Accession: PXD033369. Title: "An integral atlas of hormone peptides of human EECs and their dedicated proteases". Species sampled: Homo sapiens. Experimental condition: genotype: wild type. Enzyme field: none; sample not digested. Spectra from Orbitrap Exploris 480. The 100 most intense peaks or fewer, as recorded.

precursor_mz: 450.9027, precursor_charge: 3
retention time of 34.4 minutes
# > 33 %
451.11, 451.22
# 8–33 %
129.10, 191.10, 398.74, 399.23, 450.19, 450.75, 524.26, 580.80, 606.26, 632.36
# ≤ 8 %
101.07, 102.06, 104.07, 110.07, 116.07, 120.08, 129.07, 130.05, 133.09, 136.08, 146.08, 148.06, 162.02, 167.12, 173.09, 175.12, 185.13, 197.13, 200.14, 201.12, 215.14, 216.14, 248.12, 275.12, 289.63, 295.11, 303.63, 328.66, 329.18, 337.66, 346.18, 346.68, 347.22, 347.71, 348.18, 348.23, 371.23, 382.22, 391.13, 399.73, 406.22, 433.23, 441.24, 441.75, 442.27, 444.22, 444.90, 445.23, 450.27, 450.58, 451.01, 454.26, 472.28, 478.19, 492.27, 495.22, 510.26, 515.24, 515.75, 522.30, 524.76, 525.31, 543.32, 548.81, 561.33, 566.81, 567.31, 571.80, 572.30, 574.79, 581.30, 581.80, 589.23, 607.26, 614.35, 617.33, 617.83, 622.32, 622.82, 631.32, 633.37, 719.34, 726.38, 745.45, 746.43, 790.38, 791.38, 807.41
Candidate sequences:
- SKM(+15.99)DQLAKELTA (0.99)
Molecular formula: C56H99N15O21S; Monoisotopic mass: 1349.6861 Da; Mass error: +0.2 ppm; Explained intensity: 33%; Backbone bonds with an ion: 9 of 11; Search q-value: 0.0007; Protein match: Chromogranin-A (CHGA, P10645); Protein's organism: Homo sapiens; Order not shown by the fragments: S1-K2, M3-D4
Peak annotations: 101.07 (imm Q), 102.06 (imm E), 173.09 (y2-H2O), 191.10 (y2), 216.14 (b2), 295.11 (b5-NH3²⁺), 303.63 (b5²⁺), 329.18 (int(AKE)), 371.23 (int(KEL)), 391.13 (int(M(+15.99)DQ)), 433.23 (y4), 444.90 (precursor-H2O³⁺), 445.23 (precursor-NH3³⁺), 478.19 (b4), 515.75 (b9-NH3²⁺), 524.26 (b9²⁺), 524.76 (b9²⁺+i), 543.32 (y5-H2O), 561.33 (y5), 571.80 (b10-H2O²⁺), 572.30 (b10-NH3²⁺), 580.80 (b10²⁺), 581.30 (b10²⁺+i), 581.80 (b10²⁺+2i), 589.23 (b5-NH3), 606.26 (b5), 607.26 (b5+i), 614.35 (y6-H2O), 622.32 (b11-H2O²⁺), 622.82 (b11-H2O²⁺+i), 631.32 (b11²⁺), 632.36 (y6), 633.37 (y6+i), 719.34 (b6), 726.38 (b7-CH4SO), 745.45 (y7), 790.38 (b7), 791.38 (b7+i)